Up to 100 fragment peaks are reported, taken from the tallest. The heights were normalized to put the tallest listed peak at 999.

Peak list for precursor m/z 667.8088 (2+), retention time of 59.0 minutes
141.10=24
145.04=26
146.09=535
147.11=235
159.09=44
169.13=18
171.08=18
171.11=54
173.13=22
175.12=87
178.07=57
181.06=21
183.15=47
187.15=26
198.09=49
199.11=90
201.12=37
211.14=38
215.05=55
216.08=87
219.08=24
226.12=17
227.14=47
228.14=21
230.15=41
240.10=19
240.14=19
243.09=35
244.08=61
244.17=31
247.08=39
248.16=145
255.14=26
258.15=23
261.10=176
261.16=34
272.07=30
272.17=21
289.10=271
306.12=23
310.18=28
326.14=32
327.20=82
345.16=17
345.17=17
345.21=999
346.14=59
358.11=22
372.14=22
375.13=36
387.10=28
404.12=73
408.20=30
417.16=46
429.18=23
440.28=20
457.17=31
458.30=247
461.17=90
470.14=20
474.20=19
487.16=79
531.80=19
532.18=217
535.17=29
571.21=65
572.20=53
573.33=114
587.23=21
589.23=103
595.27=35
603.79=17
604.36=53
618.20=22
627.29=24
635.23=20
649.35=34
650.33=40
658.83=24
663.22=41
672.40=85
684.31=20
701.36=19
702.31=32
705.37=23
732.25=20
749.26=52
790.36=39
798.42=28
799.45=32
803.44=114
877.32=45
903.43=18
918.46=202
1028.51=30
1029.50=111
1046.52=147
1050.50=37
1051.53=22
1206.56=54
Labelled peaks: 147.11 y1+ +K, 248.16 y2+ +T, 345.21 y3+ +P, 458.30 y4+ +I, 573.33 y5+ +D, 672.40 y6+ +V, 803.44 y7+ +M, 918.46 y8+ +D, 1046.52 y9+ +Q, 1206.56 y10+ +C[Carbamidomethyl], 603.79 y10++, 289.10 b2+ +[Carbamidomethyl]-AC[Carbamidomethyl], 417.16 b3+ +Q, 532.18 b4+ +D, 663.22 b5+ +M, 877.32 b7+ +VD, 230.15 y2-H2O+, 327.20 y3-H2O+, 440.28 y4-H2O+, 1028.51 y9-H2O+, 1029.50 y9-NH3+, 595.27 y10-NH3++, 261.10 a2+, 635.23 a5+, 171.11 internal-PT-CO, 183.15 internal-IP-CO, 199.11 internal-PT, 211.14 internal-IP, 219.08 internal-DM-CO, 247.08 internal-DM, 346.14 internal-DMV, 375.13 internal-QDM, 404.12 internal-C[Carbamidomethyl]QD, 461.17 internal-DMVD, 474.20 internal-QDMV, 535.17 internal-C[Carbamidomethyl]QDM
Candidate sequences:
#1 [Carbamidomethyl]-AC[Carbamidomethyl]QDMVDIPTK [90%]
Mods: carbamidomethylation on the N-terminus and carbamidomethylation on C2
Calculated mass: 1333.6006 Da
Mass error: +1.8 ppm
Intensity explained: 61%
Protein: Transferrin (692564, O97158)
Protein positions: 34-44
Organism: Bombyx mori

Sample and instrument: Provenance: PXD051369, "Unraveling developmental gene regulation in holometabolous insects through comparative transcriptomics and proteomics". Sample origin: Bombyx mori. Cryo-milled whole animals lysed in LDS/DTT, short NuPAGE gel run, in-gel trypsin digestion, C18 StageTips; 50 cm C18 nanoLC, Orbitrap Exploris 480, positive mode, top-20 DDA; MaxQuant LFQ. Conditions of this sample: material: whole animal; time: pupa, day 3 post-pupation; stage: pupa. enzyme=trypsin. MS instrument: Orbitrap Exploris 480 | fragmentation: HCD.